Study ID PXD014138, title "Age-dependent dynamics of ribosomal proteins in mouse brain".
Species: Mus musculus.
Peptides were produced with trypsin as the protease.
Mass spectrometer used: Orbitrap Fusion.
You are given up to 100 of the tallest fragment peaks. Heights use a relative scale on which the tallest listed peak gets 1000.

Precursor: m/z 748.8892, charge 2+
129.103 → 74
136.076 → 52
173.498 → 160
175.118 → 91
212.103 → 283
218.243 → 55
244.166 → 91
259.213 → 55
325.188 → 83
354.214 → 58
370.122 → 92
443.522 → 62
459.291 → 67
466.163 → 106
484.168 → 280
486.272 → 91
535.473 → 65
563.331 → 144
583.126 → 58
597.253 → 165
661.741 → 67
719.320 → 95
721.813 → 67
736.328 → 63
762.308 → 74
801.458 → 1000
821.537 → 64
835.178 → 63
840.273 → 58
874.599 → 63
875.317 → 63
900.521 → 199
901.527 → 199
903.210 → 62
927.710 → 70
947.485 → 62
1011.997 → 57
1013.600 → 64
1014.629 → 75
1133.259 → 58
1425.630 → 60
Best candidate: (fo)-EDPNLVPSISNKR (confidence 0.40)
Precursor neutral mass: 1495.764 Da
Peak assignments:
- 175.118: y1
- 801.458: y7
- 900.521: y8
- 1013.600: y9
- 370.122: b3
- 484.168: b4
- 597.253: b5
- 486.272: y4-18
- 466.163: b4-18
- 212.103: int PN
- 325.188: int PNL
- 901.527: y8 iso1